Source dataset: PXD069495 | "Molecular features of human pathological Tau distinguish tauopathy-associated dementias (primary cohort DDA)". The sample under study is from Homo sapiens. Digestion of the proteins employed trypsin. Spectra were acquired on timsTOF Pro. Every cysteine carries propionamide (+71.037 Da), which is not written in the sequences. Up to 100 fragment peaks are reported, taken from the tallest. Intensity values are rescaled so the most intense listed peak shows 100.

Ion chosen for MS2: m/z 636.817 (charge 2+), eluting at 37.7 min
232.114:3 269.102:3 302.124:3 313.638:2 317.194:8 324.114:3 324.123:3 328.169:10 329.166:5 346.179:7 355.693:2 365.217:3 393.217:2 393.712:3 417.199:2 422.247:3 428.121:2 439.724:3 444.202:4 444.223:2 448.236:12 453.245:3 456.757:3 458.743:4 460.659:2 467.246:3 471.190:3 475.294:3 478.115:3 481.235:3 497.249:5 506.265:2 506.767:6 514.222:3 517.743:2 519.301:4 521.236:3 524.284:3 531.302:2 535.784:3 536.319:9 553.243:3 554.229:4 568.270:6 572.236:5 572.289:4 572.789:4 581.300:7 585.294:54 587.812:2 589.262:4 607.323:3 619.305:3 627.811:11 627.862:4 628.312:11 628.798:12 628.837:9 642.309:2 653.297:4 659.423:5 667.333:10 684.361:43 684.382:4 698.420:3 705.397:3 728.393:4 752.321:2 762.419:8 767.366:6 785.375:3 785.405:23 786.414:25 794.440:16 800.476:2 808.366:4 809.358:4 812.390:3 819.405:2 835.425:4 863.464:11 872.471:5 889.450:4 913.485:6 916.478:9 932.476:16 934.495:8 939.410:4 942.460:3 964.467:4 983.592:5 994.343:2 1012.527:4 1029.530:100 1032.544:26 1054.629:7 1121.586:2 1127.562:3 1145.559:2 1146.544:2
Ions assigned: y3 317.194; y4 448.236; y5 585.294; y6 684.361; y7 785.405; y8 932.476; y9 1029.530; y10^2 572.789; b5 589.262; y5-NH3 568.270; y6-NH3 667.333; y9-H2O^2 506.265; b3-NH3 324.123; b4-NH3 471.190; b5-NH3 572.236; b7-NH3 808.366; b8-NH3 939.410; precursor-H2O^2 627.811; internal PFT 346.179; precursor-H2O^2+i 628.312
Top hit: QDPFTVHMAAR (secure)
Chemical formula: C55H85N17O16S
Calculated mass: 1271.6081 Da
Intensity explained: 47%
Cleavages seen: 8 of 10
Protein match: V-type proton ATPase subunit H (ATP6V1H, Q9UI12)
Protein's organism: Homo sapiens